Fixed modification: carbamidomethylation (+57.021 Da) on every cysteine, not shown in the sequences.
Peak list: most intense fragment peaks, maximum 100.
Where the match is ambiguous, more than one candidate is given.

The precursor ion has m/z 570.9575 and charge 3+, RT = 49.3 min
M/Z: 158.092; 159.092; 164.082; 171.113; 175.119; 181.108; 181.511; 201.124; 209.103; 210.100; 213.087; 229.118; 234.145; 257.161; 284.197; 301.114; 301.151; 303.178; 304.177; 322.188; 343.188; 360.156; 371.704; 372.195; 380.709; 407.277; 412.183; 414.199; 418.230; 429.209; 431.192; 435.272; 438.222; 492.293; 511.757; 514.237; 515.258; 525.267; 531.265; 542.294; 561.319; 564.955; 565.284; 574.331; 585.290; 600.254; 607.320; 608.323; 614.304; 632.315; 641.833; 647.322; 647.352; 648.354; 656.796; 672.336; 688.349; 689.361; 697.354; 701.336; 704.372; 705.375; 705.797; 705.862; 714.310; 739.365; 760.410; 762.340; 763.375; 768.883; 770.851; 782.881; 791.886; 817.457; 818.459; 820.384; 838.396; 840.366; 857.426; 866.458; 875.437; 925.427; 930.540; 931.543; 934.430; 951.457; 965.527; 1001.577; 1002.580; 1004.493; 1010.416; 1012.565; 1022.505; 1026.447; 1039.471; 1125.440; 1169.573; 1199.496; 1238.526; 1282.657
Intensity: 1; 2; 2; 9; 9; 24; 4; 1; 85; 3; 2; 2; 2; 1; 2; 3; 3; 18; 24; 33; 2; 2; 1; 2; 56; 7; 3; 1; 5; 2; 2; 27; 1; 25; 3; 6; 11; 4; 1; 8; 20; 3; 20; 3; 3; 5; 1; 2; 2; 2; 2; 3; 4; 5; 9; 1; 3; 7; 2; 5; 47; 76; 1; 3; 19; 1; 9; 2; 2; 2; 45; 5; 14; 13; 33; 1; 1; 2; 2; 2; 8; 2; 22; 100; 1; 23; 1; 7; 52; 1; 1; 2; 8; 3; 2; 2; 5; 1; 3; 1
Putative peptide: KGDQLFFDWRPSSK
Confidence: confident, 99%
Chemical formula: C79H115N21O22
Error: -1.1 ppm
Bonds covered: 12 of 13
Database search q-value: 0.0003
Taxon: Chlamydomonas reinhardtii
Neutral mass: 1709.851 Da
Order taken from the database: P11-S12
Peak assignments:
380.709 y(6)^2
951.457 b(8)
565.284 prec-NH3^3
791.886 y(13)^2
760.410 y(6)
1022.505 y(8)
875.437 y(7)
542.294 b(5)
689.361 b(6)
782.881 b(13)^2
418.230 y(4)
1169.573 y(9)
525.267 b(5)-NH3
564.955 prec-H2O^3
412.183 b(4)-NH3
301.114 internal GDQ
585.290 y(9)^2
647.322 b(10)^2
574.331 y(5)
511.757 y(8)^2
301.151 b(3)
705.862 y(11)^2
429.209 b(4)
372.195 y(6)-NH3^2
641.833 y(10)^2
857.426 y(7)-H2O
159.092 imm. W
763.375 y(12)^2
234.145 y(2)
697.354 y(11)-NH3^2
739.365 b(12)^2
672.336 b(6)-NH3
934.430 b(8)-NH3
438.222 y(7)^2
414.199 internal GDQL
371.704 y(6)-H2O^2
1004.493 y(8)-H2O
1282.657 y(10)
Likely interfering peptide: AVLDLCNSHWPDQR [z=3] - b(2) 171.113, y(1) 175.119, b(3) 284.197, y(2) 303.178, y(4) 515.258, y(5) 701.336, y(6) 838.396, y(7) 925.427, y(8) 1039.471, y(9) 1199.496

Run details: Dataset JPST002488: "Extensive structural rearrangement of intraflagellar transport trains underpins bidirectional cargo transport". Species of origin: Chlamydomonas reinhardtii. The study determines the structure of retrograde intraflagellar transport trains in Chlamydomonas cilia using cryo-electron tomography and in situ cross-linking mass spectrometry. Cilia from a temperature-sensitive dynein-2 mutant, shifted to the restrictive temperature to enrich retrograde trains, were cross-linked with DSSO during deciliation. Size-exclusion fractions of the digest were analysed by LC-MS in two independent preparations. The sample: strain: CC-4422 (dhc1b-3, mt+); genotype: dhc1b-3 temperature-sensitive dynein-2 heavy chain mutant; material: cilia; treatment: 34 °C for 10 hours, in situ DSSO cross-linking; medium: Tris-acetate-phosphate (TAP); extract: DSSO cross-linked peptides, size exclusion chromatography fraction; fraction: SEC B12. The protease here was trypsin. Instrument used: Orbitrap Eclipse.